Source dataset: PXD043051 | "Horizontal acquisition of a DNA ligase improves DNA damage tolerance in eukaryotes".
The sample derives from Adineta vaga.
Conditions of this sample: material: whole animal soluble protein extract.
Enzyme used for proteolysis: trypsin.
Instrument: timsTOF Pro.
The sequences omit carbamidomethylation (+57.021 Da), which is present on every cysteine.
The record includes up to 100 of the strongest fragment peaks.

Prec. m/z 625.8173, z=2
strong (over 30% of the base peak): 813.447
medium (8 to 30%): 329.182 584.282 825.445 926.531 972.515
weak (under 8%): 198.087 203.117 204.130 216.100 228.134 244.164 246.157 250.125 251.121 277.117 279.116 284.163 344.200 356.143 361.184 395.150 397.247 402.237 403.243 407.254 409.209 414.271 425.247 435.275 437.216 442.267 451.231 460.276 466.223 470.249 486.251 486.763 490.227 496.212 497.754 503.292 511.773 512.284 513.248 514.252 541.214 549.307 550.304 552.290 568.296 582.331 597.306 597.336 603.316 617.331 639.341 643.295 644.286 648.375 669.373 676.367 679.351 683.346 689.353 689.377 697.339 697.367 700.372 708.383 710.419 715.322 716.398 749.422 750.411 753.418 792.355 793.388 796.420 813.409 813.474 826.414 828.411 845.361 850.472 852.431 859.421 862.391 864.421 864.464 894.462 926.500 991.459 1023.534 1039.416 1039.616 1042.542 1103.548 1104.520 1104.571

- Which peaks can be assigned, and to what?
  y4 = 460.276 | y5 +H = 597.336 | y6 +I = 710.419 | y7 +D = 825.445 | y8 +F = 972.515 | y8^2 = 486.763 | y9 +M = 1103.548 | b2 +FM = 279.116 | b4 +FD = 541.214 | b7 +IHA = 862.391 | b9 +IE = 1104.520 | y4-H2O = 442.267 | a2 = 251.121 | internal-DIHA = 437.216 | internal-HAIE = 451.231 | internal-FDIH = 513.248

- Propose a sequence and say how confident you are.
  FMFDIHAIEK (99%)

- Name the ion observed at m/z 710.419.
  The ion observed at m/z 710.419 is y6. It represents the last 6 residues (IHAIEK), charge 1+.

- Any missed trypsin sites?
  There are none.

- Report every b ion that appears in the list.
  b2, b4, b7 and b9.

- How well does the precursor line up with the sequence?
  The expected m/z is 625.8155, making the error +2.8 ppm.